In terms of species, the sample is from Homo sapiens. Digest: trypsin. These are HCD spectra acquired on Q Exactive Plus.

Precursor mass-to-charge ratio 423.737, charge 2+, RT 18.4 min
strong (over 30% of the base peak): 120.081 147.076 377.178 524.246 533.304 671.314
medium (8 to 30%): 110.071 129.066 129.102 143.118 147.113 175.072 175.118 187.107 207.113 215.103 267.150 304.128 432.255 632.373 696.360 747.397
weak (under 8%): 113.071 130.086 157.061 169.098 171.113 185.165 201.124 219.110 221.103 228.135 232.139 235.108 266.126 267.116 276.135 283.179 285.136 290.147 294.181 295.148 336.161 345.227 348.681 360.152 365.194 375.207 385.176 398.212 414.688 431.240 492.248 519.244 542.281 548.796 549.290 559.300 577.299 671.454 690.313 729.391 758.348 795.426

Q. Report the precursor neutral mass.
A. Multiplying (m/z − 1.00728) by 2 gives a neutral mass of 845.459 Da.

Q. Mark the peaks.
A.
| m/z | ion |
|---|---|
| 175.118 | y1 |
| 232.139 | y2 |
| 345.227 | y3 |
| 432.255 | y4 |
| 533.304 | y5 |
| 632.373 | y6 |
| 747.397 | y7 |
| 215.103 | b2 |
| 729.391 | y7-H2O |
| 365.194 | y7-H2O++ |
| 187.107 | a2 |

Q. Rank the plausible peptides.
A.
1. VDVTSLGR	confident, 99%

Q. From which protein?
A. Protein NDNF (NDNF, Q8TB73), residues 182 to 189.

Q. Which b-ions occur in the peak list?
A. b2.

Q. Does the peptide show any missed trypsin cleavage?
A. Missed cleavages: none.